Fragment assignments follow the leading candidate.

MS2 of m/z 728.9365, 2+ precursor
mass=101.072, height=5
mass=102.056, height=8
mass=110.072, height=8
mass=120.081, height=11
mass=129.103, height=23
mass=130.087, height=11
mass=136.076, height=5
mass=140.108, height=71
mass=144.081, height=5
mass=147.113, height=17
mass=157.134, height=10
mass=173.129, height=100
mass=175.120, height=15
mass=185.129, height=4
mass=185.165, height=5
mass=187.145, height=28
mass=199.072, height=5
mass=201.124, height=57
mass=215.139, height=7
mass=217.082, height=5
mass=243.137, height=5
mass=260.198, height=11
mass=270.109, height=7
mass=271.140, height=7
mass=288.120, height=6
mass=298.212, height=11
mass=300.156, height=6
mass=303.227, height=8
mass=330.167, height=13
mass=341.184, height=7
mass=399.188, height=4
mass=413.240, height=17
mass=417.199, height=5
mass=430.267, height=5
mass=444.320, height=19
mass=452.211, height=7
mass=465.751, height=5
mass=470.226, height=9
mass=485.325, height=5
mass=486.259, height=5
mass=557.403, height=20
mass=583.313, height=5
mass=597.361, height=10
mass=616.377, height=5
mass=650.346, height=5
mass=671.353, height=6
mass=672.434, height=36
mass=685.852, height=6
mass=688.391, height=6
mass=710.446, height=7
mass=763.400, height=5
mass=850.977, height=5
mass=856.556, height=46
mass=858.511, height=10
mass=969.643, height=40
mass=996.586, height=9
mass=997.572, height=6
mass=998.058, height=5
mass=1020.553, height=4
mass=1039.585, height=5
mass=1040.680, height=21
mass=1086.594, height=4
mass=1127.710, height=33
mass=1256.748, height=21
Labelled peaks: 102.056: E immonium, 129.103: y1-H2O, 130.087: y1-NH3, 147.113: y1, 157.134: internal AL-CO, 173.129: a2, 185.129: internal AL, 199.072: internal ES-H2O, 201.124: b2, 215.139: internal LE-CO, 217.082: internal ES, 243.137: internal LE, 260.198: y2, 270.109: internal ESA-H2O, 288.120: internal ESA, 298.212: internal LK(prop), 300.156: internal K(prop)D, 330.167: b3, 399.188: b4-H2O, 413.240: internal LK(prop)D, 417.199: b4, 444.320: y3, 470.226: b5-H2O, 485.325: y7²⁺, 557.403: y4, 583.313: b6-H2O, 597.361: internal K(prop)DLK(prop), 672.434: y5, 856.556: y6, 969.643: y7, 1040.680: y8, 1127.710: y9, 1256.748: y10
Match: SLESALK(prop)DLK(prop)IK
Match confidence: 90%
Runners-up: none close
Modifications: propionylation on K7 and propionylation on K10; Molecular formula: C66H117N15O21; Precursor error: +2.5 ppm; Explained intensity: 68%; Backbone bonds with an ion: 10 of 11; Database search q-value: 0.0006; Source protein: Actin-related protein 2/3 complex subunit 1B (ARPC1B, O15143); Protein's organism: Homo sapiens; Precursor neutral mass: 1455.858 Da

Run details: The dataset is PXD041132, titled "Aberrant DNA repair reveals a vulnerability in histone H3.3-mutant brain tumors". The sample was taken from Homo sapiens. Sample conditions: strain: U2OS; material: cells (histone gel bands from total extract). Digestion: trypsin. Fragment spectra were generated by HCD and measured on Q Exactive HF.